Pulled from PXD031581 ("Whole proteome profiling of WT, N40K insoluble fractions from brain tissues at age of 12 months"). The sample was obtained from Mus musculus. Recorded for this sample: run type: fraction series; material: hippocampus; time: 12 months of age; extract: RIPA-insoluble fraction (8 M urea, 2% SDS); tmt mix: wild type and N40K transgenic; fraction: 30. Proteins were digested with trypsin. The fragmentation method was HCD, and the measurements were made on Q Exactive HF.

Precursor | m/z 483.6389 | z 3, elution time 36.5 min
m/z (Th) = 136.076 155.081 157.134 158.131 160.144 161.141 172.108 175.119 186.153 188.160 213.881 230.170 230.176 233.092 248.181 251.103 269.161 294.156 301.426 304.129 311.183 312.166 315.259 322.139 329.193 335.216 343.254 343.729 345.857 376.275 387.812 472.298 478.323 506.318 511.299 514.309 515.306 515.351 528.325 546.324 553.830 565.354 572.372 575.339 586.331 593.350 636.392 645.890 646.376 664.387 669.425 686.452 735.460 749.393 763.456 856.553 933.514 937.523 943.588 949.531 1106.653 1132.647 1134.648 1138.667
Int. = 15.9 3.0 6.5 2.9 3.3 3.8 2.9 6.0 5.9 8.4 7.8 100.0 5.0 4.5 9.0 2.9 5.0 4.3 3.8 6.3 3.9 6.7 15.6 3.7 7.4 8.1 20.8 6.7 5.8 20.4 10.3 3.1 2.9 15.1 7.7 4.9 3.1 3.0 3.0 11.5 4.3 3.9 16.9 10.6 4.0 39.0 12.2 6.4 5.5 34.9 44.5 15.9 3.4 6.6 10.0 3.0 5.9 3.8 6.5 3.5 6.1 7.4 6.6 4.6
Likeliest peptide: (tmt)-LYSAVPGRK(tmt)
Confidence in the match: very high, 99%
PTMs: a TMT 6/10/11-plex tag on the N-terminus and a TMT 6/10/11-plex tag on K9
Elemental formula: C61[13C]8H115N15[15N]2O16
Calculated monoisotopic mass: 1447.8917 Da
From protein: SH3 and multiple ankyrin repeat domains protein 3 (Shank3, Q4ACU6)
Protein positions: 466-474
Fragment annotation:
ion	m/z
whole tag	230.17
y4-NH3	669.43
b3	593.35
b4	664.39
b1	343.25
y1	376.28
y3-NH3	572.37
imm(Y)	136.08
y4	686.45
a1	315.26
b2	506.32
a4	636.39
b3-H2O	575.34
b5	763.46
y4-NH3^2+	335.22
y4^2+	343.73
y7	943.59
int(YSA-H2O)	304.13
y8	1106.65
b4-H2O	646.38
int(YS-H2O)	233.09
y8^2+	553.83
int(PGR)	311.18
a3	565.35
int(YSA)	322.14
a5	735.46
y7^2+	472.30
int(PG)	155.08
y6	856.55
y2-NH3	515.35
a2	478.32
int(YS)	251.10